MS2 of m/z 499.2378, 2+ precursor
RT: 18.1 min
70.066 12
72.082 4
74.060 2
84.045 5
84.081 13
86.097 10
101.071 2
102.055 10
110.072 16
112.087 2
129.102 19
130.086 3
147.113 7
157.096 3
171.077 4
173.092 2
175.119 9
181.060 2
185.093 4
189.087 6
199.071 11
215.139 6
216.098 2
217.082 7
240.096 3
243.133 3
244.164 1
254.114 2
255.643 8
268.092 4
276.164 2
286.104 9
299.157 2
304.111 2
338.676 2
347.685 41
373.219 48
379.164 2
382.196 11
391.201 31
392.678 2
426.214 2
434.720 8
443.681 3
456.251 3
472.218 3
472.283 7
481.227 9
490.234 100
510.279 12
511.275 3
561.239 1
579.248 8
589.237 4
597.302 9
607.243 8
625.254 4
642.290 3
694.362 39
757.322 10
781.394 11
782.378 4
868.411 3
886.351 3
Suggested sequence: ESSPSHPTR
Posterior probability: 99%
Molecular formula: C40H64N14O16
Theoretical neutral mass: 996.4625 Da
Share of listed intensity explained: 74%
Cleavages seen: 8 of 8
Protein match: Translation initiation factor eIF2B subunit epsilon (EIF2B5, Q13144)
Protein positions: 187-195
Residues the ladder does not order: none
Interpreted peaks: 70.066 imm(P), 74.060 imm(T), 84.045 imm(E-H2O), 102.055 a1, 110.072 imm(H), 112.087 imm(R-NH3), 157.096 int(SP-CO), 175.119 y1, 185.093 int(SP), 189.087 a2, 199.071 b2-H2O, 217.082 b2, 255.643 y4^2+, 276.164 y2, 286.104 b3-H2O, 299.157 y5^2+, 304.111 b3, 338.676 y6-H2O^2+, 347.685 y6^2+, 373.219 y3, 382.196 y7-H2O^2+, 391.201 y7^2+, 434.720 y8^2+, 490.234 prec-H2O^2+, 510.279 y4, 597.302 y5, 607.243 b6-H2O, 625.254 b6, 694.362 y6, 781.394 y7

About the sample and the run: The sample is from Homo sapiens. Sample conditions: material: glioblastoma cell line cells. Fragmented by HCD.